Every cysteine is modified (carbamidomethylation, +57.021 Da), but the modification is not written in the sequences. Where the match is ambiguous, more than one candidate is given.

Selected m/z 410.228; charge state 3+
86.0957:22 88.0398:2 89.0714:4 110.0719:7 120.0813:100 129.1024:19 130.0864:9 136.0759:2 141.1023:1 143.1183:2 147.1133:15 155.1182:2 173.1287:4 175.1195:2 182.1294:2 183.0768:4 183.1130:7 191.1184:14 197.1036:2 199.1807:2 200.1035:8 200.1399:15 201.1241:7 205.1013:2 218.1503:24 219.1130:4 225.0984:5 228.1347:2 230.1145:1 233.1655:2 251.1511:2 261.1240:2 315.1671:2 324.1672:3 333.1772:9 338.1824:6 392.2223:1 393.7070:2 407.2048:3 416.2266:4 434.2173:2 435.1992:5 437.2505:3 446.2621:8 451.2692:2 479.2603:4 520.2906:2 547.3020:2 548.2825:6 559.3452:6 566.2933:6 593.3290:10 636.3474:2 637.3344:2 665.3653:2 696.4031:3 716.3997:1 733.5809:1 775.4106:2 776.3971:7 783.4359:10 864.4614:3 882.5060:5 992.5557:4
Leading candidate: FAQVSHLIDAK (99%)
Modifications: none; Theoretical neutral mass: 1227.6612 Da; Matched intensity: 76%; Precursor neutral mass: 1227.662 Da; Residues whose order the peaks leave open: F1-A2
Assigned peaks: y1+ (147.1133), y2+ (218.1503), y3+ (333.1772), y4+ (446.2621), y5+ (559.3452), y6+ (696.4031), y7+ (783.4359), y7++ (392.2223), y8+ (882.5060), b2+ (219.1130), y1-H2O+ (129.1024), y1-NH3+ (130.0864), y2-H2O+ (200.1399), y2-NH3+ (201.1241), y3-H2O+ (315.1671), y9-H2O+ (992.5557), a2+ (191.1184), int(SH-CO) (197.1036), int(AQ) (200.1035), int(SH) (225.0984), int(QV) (228.1347), int(HL) (251.1511), int(VSH) (324.1672), int(SHL) (338.1824), int(VSHL) (437.2505), int(SHLI) (451.2692), int(HLID) (479.2603), immonium L/I (86.0957), immonium D (88.0398), immonium H (110.0719), immonium F (120.0813)

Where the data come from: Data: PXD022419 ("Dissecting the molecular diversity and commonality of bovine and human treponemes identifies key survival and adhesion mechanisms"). Recorded for this sample: organism: Treponema phagedenis; material: cell pellet. Digestion was done with trypsin. Recorded on Q Exactive.